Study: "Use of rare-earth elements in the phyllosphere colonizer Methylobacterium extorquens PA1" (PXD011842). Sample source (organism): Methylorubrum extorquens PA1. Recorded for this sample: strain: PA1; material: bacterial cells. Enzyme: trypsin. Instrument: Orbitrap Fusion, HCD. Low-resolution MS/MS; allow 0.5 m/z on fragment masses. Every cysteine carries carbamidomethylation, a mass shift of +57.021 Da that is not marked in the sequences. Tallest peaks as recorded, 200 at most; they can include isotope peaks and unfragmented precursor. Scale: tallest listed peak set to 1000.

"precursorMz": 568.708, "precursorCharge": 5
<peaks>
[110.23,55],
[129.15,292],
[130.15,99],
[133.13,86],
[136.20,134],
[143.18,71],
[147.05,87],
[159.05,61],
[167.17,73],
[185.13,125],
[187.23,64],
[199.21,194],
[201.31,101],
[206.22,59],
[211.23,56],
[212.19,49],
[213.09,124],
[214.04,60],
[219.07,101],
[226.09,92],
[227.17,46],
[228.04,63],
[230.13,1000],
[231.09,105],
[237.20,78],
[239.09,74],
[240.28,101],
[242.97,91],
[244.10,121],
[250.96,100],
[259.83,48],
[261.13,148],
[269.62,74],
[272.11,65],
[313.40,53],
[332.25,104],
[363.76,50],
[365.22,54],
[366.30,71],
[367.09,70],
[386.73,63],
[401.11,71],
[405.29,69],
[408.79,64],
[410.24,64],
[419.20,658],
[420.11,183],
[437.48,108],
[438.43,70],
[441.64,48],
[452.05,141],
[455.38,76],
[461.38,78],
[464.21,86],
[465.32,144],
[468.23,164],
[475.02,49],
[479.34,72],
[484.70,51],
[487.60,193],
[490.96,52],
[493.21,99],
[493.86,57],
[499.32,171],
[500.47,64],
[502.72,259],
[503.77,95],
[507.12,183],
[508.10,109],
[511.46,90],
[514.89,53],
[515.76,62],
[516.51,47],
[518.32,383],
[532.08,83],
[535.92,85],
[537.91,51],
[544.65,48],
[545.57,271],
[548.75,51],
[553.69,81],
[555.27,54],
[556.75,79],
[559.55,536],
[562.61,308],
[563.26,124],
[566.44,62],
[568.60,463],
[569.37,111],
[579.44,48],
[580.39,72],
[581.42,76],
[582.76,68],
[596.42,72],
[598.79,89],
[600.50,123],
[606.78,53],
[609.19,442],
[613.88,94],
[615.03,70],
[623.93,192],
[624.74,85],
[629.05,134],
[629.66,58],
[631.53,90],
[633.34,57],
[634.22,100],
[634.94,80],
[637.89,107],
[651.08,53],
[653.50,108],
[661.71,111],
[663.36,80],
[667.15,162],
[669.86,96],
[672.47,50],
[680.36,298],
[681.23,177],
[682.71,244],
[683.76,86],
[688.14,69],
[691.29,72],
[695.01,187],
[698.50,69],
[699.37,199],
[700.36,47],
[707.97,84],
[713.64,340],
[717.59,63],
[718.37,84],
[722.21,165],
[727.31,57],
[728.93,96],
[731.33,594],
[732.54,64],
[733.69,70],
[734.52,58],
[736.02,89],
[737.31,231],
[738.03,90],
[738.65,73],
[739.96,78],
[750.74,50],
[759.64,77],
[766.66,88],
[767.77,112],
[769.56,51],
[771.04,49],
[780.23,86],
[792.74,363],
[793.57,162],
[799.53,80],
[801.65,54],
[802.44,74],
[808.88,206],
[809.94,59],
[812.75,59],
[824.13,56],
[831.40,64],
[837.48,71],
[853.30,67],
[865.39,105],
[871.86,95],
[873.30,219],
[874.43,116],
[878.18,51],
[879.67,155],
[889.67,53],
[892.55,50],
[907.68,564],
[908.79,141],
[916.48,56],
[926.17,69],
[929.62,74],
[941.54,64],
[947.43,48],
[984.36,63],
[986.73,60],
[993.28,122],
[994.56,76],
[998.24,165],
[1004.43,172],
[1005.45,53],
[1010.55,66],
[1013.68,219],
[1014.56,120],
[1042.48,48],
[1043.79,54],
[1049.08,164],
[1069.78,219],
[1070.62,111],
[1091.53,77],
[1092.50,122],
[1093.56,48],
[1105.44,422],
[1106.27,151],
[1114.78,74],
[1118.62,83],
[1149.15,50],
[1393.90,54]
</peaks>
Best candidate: LLTHPDRNGIVYTLDRTDGALVSANK [99%]
Calculated monoisotopic mass: 2838.4988 Da
Bond coverage: 13 of 25
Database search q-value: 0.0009
Measured neutral mass: 2838.504 Da
Fragment annotation:
110.23	Imm-H
129.15	y1-H2O
136.20	Imm-Y
147.05	y1
199.21	a2
261.13	y2
332.25	y3
419.20	y4
420.11	y4+i
465.32	b4
518.32	y5
559.55	b10^2
562.61	b5
609.19	b11^2
631.53	y6
680.36	y13^2
713.64	b19^3
731.33	y14^2
792.74	y22^3
1004.43	b9 or y19^2
1069.78	b19^2
1105.44	b20^2